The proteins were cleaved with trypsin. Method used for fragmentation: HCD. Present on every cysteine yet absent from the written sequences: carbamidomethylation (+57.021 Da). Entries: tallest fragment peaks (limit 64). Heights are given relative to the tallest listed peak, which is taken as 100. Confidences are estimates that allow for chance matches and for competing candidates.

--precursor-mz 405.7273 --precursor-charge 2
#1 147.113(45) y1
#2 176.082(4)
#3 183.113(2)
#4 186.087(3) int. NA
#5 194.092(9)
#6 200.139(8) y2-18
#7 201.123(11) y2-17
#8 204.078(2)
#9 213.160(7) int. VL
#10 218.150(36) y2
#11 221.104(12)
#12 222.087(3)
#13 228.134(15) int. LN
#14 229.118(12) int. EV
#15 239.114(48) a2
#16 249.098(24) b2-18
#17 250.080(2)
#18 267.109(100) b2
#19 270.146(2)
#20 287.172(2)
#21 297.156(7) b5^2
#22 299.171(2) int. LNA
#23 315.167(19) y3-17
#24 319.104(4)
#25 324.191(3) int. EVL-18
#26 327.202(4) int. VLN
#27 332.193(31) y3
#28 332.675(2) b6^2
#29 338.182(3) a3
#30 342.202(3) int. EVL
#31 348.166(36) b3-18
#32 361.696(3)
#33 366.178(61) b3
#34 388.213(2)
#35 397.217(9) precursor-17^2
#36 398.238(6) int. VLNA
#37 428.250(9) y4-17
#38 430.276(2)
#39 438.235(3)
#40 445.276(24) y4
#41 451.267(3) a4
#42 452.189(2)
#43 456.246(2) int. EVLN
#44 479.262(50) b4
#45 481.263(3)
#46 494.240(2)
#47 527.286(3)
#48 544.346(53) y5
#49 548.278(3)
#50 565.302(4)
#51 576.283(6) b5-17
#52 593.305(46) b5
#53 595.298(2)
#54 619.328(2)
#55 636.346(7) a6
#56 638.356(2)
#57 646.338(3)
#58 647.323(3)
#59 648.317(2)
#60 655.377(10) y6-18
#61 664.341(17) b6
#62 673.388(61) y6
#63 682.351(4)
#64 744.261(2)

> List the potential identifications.
1. HEVLNAK: 99%

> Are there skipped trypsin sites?
No site was missed.